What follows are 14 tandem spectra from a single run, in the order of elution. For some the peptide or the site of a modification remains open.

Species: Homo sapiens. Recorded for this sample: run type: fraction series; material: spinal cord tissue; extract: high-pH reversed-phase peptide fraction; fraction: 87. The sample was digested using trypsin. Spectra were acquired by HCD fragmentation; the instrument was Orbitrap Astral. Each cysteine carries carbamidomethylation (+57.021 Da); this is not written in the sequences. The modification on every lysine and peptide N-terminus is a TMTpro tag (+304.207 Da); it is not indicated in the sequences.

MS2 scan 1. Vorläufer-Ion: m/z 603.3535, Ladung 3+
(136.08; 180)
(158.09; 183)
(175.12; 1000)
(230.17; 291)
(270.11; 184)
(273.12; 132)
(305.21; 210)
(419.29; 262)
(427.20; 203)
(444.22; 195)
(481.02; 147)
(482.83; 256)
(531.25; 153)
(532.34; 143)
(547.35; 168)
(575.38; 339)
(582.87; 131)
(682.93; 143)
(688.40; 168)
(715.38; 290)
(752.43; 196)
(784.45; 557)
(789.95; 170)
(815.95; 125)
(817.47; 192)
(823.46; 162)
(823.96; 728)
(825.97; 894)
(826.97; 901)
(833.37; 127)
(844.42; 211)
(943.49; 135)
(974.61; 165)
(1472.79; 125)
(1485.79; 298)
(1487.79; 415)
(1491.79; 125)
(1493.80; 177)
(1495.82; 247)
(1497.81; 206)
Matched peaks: y1 +R 175.12; y4 +PGD 444.22; y5 +S 531.25; y7 +AL 715.38; y8 +E 844.42; y9 +V 943.49; y10^2+ +K 688.40; b3^2+ +QKV 482.83; b4^2+ +E 547.35; b5^2+ +A 582.87; b7^2+ +LS 682.93; b10^2+ +PGD 817.47; y1-NH3 158.09; y2-NH3 273.12; y4-NH3 427.20; int. PGD 270.11; intact tag 305.21
Peptide matches:
  QKVEALSPGDR | very high, 99%
Mods: only the fixed ones; Measured neutral mass: 1807.039 Da

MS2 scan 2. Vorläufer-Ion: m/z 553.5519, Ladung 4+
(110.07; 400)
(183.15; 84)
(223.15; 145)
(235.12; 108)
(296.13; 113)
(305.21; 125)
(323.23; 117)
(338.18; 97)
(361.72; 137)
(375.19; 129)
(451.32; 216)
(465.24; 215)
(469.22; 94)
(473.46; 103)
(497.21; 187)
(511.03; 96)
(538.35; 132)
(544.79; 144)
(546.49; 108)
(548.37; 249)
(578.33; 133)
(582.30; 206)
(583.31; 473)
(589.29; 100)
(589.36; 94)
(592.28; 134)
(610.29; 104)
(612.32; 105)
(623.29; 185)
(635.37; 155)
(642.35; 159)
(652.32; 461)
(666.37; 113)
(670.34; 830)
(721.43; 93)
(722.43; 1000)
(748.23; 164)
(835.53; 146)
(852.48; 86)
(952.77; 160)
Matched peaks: y1 +K 451.32; y2 +S 538.35; y4 +PS 722.43; y4^2+ 361.72; y5 +I 835.53; y10^2+ 666.37; b2 +YD 583.31; b3 +S 670.34; b3-H2O 652.32; a3 642.35; int. ASH 296.13; int. SHI 338.18; imm(H) 110.07; intact tag 305.21
Peptide matches:
  YDSPINSASHIPSSK | very high, 99%
Mods: only the fixed ones; Measured neutral mass: 2210.178 Da

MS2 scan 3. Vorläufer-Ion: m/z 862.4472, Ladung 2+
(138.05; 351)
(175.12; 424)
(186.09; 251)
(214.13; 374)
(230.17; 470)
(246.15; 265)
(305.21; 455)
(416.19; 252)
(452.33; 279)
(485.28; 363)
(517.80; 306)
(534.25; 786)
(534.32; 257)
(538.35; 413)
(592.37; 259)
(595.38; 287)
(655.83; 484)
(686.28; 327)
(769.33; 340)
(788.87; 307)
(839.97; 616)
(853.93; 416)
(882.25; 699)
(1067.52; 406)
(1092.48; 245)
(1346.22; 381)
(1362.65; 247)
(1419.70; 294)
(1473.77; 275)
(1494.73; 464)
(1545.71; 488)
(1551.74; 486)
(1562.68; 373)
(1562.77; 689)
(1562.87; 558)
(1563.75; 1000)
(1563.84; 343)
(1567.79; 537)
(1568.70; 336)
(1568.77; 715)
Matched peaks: y1 +R 175.12; y2 +A 246.15; y12 1362.65; b4 769.33; prec-NH3^2+ 853.93; intact tag 305.21
Peptide matches:
  GSCCGQLALINAR | high, 90%
Mods: only the fixed ones; Measured neutral mass: 1722.880 Da

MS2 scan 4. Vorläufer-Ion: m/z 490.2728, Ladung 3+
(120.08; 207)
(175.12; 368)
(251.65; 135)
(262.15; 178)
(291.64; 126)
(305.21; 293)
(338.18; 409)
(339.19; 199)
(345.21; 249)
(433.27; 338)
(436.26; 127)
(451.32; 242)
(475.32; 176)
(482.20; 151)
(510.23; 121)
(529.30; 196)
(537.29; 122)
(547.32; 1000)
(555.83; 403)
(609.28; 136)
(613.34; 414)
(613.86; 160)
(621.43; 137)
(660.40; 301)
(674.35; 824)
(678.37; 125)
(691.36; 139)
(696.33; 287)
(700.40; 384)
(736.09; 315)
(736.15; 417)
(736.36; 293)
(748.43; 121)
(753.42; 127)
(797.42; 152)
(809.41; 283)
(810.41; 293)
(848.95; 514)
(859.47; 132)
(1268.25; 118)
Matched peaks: y1 +R 175.12; y2 +Y 338.18; y4 +GD 510.23; y6 +SV 696.33; y7 +L 809.41; b1 +Q 433.27; b2 +N 547.32; b3 +L 660.40; intact tag 305.21; y7 iso1 810.41
Peptide matches:
  QNLLSVGDYR | very high, 99%
Mods: only the fixed ones; Measured neutral mass: 1467.797 Da

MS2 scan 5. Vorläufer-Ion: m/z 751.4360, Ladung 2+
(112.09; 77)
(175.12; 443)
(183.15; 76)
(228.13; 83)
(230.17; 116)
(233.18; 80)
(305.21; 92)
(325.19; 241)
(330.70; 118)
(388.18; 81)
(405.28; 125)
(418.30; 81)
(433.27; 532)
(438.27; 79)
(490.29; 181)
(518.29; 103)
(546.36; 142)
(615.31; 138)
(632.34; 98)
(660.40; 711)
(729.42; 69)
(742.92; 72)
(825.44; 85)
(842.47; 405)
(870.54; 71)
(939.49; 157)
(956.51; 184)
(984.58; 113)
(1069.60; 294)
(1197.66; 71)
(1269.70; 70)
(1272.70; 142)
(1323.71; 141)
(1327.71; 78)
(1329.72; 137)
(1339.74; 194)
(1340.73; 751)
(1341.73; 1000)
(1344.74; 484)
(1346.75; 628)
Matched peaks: y1 +R 175.12; y4 +LTE 518.29; y5 +N 632.34; y7 +PI 842.47; y8 +N 956.51; y9 +L 1069.60; b1 +Q 433.27; b2 +L 546.36; b3 +N 660.40; b5 +PI 870.54; b6 +N 984.58; y3-NH3 388.18; y5-NH3 615.31; y7-NH3 825.44; y8-NH3 939.49; a1 405.28; prec-NH3^2+ 742.92; int. LN 228.13; int. LNP 325.19; int. LNPI 438.27; imm(R-NH3) 112.09; intact tag 305.21
Peptide matches:
  QLNPINLTER | very high, 99%
Mods: only the fixed ones; Measured neutral mass: 1500.857 Da

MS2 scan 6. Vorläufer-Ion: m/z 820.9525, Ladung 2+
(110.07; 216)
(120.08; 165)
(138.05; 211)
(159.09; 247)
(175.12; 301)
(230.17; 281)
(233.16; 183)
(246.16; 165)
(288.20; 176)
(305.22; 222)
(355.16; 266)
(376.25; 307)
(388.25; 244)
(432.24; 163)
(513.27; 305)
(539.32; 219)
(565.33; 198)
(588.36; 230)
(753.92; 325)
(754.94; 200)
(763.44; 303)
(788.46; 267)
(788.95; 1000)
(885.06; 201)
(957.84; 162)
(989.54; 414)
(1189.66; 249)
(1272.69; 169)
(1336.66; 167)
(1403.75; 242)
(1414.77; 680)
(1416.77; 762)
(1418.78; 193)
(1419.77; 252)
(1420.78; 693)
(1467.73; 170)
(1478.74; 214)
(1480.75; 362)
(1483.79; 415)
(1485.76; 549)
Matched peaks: y1 +R 175.12; y6 763.44; y8 +PE 989.54; y10 +LS 1189.66; b2 +M(+15.99)L 565.33; b3-CH4SO 588.36; prec-CH4SO^2+ 788.95; imm(F) 120.08
Peptide matches:
  M(+15.99)LSPEQTVIFR | high, 90%
Mods: oxidation on M1; Measured neutral mass: 1639.890 Da

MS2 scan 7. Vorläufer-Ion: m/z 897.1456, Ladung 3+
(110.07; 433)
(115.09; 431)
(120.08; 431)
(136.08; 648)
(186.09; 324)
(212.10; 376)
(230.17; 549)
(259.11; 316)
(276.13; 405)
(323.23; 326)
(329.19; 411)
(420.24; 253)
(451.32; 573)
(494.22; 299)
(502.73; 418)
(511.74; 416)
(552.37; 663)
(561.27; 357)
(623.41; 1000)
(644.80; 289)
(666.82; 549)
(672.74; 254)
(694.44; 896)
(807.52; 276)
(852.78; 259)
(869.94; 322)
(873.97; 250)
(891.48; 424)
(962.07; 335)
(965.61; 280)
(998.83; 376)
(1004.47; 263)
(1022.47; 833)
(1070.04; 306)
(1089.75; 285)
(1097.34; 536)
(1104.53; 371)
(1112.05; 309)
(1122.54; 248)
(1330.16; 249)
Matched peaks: y1 +K 451.32; y2 +T 552.37; y3 +A 623.41; y4 +A 694.44; y5 +L 807.52; y7 +GT 965.61; b1 +D 420.24; b7 1022.47; b7-H2O 1004.47; b8-NH3 1104.53; prec-NH3^3+ 891.48; imm(F) 120.08
Peptide matches:
  DETGNNSVQTVFQGTLAATK | high, 90%
Mods: only the fixed ones; Measured neutral mass: 2688.415 Da

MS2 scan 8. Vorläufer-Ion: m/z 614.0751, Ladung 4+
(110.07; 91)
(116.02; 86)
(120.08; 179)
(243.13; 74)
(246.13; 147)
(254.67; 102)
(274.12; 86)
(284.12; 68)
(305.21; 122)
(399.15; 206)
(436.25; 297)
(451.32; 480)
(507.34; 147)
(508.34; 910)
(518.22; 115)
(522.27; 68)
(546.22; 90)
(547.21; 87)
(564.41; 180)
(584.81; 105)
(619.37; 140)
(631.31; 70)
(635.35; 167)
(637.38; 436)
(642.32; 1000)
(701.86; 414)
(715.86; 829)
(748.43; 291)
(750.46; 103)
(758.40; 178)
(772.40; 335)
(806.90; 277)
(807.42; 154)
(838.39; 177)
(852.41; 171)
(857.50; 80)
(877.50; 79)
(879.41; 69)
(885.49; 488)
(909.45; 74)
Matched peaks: y1 +K 451.32; y2 +G 508.34; y2^2+ 254.67; y3 +E 637.38; y4 +L 750.46; b2 +CG 522.27; b3 +I 635.35; b4 +L 748.43; b5 +H 885.49; b8^2+ +PGE 584.81; b9^2+ +D 642.32; b10^2+ +F 715.86; b11^2+ +L 772.40; b12^2+ +C 852.41; y3-H2O 619.37; a5 857.50; int. LE 243.13; int. LC-CO 246.13; int. LC 274.12; int. PGE 284.12; int. PGED 399.15; int. PGEDF 546.22; imm(H) 110.07; imm(F) 120.08; intact tag 305.21
Peptide matches:
  CGILHPGEDFLCLEGK | low, 50%
  CGIIHPGEDFLCLEGK | low, 50%
The sequence fits with Ile and with Leu.
Measured neutral mass: 2452.271 Da

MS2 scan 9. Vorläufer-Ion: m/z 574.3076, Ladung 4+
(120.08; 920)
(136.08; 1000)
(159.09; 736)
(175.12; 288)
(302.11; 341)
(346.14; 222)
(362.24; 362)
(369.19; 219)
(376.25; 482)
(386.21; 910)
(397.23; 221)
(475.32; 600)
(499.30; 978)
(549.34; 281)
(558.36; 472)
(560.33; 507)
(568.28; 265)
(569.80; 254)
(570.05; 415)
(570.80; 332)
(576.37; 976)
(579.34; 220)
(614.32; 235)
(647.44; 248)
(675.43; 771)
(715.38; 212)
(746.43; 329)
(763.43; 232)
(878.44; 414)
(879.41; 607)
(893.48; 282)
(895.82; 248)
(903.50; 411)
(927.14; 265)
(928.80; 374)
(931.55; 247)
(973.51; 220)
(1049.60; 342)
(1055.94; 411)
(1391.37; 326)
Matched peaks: y1 +R 175.12; y3 +PN 386.21; y4 +L 499.30; y5 +D 614.32; y6 +T 715.38; y7 +Y 878.44; b1 +G 362.24; b2 +L 475.32; b3 +T 576.37; b4 +V 675.43; b6 +QQ 931.55; y3-NH3 369.19; y8-H2O 973.51; b3-H2O 558.36; a4 647.44; prec-H2O^4+ 569.80; prec-NH3^4+ 570.05; int. WD 302.11; imm(Y) 136.08; imm(W) 159.09
Peptide matches:
  GLTVQQWDALYTDLPNR | very high, 99%
Mods: only the fixed ones; Measured neutral mass: 2293.201 Da

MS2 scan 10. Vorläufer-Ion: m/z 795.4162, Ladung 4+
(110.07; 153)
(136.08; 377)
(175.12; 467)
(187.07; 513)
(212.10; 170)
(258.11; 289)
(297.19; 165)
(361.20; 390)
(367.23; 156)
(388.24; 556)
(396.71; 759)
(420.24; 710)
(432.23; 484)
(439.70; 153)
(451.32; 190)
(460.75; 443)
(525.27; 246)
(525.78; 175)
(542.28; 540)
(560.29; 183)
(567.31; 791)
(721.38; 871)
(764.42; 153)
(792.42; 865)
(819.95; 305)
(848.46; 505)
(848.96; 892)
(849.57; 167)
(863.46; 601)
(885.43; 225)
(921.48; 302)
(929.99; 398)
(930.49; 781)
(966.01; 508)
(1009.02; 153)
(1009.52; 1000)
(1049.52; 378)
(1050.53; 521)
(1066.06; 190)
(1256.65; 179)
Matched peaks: y1 +R 175.12; y3 +GR 388.24; y5 +GD 560.29; y16^2+ 819.95; y17^2+ +G 848.46; y18^2+ +Y 929.99; y20^2+ +SA 1009.02; b1 +D 420.24; b2 +F 567.31; b4 +PG 721.38; b5 +A 792.42; b6 +A 863.46; b8 +GE 1049.52; y5-H2O 542.28; y18-NH3^2+ 921.48; a5 764.42; int. GE 187.07; int. GPG 212.10; int. AGE 258.11; int. PGLV 367.23; imm(Y) 136.08; y17^2+ iso1 848.96; y18^2+ iso1 930.49
Peptide matches:
  DFPGAAGEISAYGPGLVSIAVVQDGDGRR | high, 90%
Mods: only the fixed ones; Measured neutral mass: 3177.636 Da

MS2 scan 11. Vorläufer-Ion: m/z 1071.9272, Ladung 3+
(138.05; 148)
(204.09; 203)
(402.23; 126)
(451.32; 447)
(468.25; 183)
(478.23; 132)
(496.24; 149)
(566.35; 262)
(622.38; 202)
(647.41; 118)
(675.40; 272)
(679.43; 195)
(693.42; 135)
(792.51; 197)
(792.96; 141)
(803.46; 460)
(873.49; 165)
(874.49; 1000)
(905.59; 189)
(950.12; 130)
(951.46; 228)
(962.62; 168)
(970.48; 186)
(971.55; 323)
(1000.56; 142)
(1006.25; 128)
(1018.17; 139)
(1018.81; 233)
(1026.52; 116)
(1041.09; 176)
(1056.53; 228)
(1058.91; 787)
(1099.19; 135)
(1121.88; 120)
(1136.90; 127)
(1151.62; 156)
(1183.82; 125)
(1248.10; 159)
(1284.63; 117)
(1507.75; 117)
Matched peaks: y1 +K 451.32; y2 +D 566.35; y3 +L 679.43; y4 +L 792.51; y5 +L 905.59; y6 +G 962.62; b3 +EQL 675.40; b4 +Q 803.46; b5 +A 874.49; b6 +P 971.55; a3 647.41; int. PPDSV 496.24
Peptide matches:
  EQLQAPVPPDSVPSLQNM(+15.99)GLLLDK | high, 90%
Mods: oxidation on M18; Measured neutral mass: 3212.760 Da

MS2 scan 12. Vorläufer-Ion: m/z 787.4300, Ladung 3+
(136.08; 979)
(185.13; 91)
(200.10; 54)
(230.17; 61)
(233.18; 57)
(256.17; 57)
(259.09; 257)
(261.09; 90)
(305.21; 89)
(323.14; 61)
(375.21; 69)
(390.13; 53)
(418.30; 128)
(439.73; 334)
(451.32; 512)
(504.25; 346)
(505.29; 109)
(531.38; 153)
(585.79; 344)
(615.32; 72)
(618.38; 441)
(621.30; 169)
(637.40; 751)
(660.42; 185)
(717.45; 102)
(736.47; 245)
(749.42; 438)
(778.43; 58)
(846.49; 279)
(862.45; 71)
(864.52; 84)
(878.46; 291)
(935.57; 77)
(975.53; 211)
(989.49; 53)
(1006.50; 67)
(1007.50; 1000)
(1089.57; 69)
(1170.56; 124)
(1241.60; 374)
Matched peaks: y1 +K 451.32; y2 +W 637.40; y3 +V 736.47; y4 +Q 864.52; y5 +A 935.57; b2 +EA 505.29; b3 +L 618.38; b4 +M 749.42; b5 +E 878.46; b6 +E 1007.50; b7 +Y 1170.56; b8 +A 1241.60; b6-H2O 989.49; int. AL 185.13; int. AQ 200.10; int. AIA 256.17; int. EE 259.09; int. ME 261.09; int. MEE 390.13; imm(Y) 136.08; intact tag 305.21
Peptide matches:
  EALMEEYAIAAQVWK | very high, 99%
Mods: only the fixed ones; Measured neutral mass: 2359.268 Da

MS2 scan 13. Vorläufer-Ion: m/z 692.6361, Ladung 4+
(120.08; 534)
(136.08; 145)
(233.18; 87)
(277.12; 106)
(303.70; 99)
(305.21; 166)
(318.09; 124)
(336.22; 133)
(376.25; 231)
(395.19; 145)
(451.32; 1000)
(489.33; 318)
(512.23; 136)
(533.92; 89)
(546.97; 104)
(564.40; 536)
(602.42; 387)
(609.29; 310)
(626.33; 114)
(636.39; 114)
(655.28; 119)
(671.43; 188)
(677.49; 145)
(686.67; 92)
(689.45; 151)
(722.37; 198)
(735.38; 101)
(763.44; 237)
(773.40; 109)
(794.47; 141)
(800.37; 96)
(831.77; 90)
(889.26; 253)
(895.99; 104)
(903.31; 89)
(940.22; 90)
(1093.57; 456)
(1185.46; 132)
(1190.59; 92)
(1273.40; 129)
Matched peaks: y1 +K 451.32; y2 +L 564.40; y3 +L 677.49; b1 +A 376.25; b2 +L 489.33; b3 +L 602.42; b4 +S 689.45; b8 1093.57; b4-H2O 671.43; int. FE 277.12; int. SDD 318.09; int. PPAE 395.19; int. PAEVD 512.23; int. PPAEVD 609.29; imm(F) 120.08; intact tag 305.21
Peptide matches:
  ALLSSSDDPPAEVDIFELLK | high, 90%
Mods: only the fixed ones; Measured neutral mass: 2766.515 Da

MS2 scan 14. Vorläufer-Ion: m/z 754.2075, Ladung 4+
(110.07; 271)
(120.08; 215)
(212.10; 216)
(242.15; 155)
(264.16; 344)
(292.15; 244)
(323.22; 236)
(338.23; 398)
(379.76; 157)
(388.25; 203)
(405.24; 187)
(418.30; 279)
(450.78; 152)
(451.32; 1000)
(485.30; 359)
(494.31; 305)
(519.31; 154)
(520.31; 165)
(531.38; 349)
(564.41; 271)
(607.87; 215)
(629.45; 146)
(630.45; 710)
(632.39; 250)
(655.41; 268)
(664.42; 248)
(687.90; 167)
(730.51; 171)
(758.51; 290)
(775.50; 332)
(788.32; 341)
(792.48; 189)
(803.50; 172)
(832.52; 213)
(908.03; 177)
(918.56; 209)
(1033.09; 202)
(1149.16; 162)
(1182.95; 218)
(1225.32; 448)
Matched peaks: y1 +K 451.32; y2 +I 564.41; y4 +PN 775.50; y4^2+ 388.25; y5 +G 832.52; b1 +I 418.30; b2 +L 531.38; b3 +V 630.45; b4 +Q 758.51; a4 730.51; int. AVA 242.15
Peptide matches:
  ILVQQTLNILQQLAVAMGPNIK | high, 90%
Mods: only the fixed ones; Measured neutral mass: 3012.801 Da